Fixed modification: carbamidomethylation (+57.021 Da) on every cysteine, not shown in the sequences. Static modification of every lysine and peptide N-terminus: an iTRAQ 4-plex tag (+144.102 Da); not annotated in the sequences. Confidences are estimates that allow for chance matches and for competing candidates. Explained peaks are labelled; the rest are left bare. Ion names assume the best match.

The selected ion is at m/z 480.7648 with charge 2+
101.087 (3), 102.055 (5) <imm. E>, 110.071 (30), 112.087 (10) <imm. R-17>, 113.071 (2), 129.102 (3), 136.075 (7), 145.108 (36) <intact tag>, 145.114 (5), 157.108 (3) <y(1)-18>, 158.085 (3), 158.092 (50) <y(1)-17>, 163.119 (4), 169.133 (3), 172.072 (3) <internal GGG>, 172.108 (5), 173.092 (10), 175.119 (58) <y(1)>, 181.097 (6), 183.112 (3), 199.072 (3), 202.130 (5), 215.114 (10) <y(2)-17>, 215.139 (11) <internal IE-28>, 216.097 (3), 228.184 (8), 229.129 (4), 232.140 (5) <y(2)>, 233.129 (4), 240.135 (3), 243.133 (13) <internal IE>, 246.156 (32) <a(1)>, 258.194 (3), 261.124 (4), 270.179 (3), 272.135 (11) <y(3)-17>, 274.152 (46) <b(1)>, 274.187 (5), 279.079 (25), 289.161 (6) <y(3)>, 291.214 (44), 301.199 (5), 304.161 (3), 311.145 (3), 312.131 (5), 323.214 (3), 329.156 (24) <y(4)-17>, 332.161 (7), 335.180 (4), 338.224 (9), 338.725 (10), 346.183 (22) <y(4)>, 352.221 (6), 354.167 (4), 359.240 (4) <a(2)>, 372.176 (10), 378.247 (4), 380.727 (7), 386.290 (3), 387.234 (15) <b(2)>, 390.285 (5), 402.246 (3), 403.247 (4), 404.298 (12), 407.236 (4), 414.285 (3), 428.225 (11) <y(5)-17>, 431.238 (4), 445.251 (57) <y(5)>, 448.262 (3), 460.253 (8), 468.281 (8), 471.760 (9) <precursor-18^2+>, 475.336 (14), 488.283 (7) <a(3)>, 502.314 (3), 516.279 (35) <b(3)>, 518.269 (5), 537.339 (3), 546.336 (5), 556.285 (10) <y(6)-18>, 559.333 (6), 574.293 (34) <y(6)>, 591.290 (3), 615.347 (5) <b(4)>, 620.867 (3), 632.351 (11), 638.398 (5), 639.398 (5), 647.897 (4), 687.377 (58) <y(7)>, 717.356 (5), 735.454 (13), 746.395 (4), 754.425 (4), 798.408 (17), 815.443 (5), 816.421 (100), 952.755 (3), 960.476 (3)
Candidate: EIEVGGGR, 99%
Modifications: only the fixed ones; Elemental formula: C37[13C]3H69N12[15N]O14; Calculated monoisotopic mass: 959.5158 Da; Bond coverage: 7 of 7; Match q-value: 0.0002; Organism: Mus musculus; Neutral mass: 959.515 Da

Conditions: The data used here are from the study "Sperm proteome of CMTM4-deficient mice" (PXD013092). Taxon: Mus musculus. Sample details: material: sperm; itraq mix: Cmtm4 knockout and wild type. Proteins were subjected to digestion with trypsin. Measurements were performed with Q Exactive as the instrument.